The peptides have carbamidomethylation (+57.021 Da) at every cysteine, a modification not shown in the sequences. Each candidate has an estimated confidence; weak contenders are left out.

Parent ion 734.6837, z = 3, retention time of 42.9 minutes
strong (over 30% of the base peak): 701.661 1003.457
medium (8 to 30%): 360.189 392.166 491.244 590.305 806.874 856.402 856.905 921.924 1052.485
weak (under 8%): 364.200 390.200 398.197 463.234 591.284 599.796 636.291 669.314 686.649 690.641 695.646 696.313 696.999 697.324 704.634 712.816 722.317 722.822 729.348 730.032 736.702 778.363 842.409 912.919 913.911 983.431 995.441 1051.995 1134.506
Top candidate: VPYMVGIGNHEYDHLTGGDK
Estimated confidence: 0.99
Elemental formula: C97H144N26O31S
Precursor mass error: +3.7 ppm
Backbone bonds with an ion: 10 of 19
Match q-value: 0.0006
Observed mass: 2201.029 Da
Order not shown by the fragments: I7-N9, E11-Y12, D13-H14, L15-K20
Explained peaks:
360.189 → b3
392.166 → int PYM
590.305 → b5
636.291 → y11++
669.314 → y18+++
701.661 → y19+++
712.816 → y13-H2O++
778.363 → y14++
806.874 → b14++
842.409 → y8
856.402 → y16++
856.905 → y16++ M+1
912.919 → y17-H2O++
921.924 → y17++
1003.457 → y18++
1051.995 → y19++
1134.506 → y10

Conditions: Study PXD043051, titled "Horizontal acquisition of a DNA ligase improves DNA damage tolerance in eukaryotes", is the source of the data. Source species: Adineta vaga. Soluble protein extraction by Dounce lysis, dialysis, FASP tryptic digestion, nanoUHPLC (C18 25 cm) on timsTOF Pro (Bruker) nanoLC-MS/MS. The protein sample was treated with trypsin for digestion. Spectra from timsTOF Pro.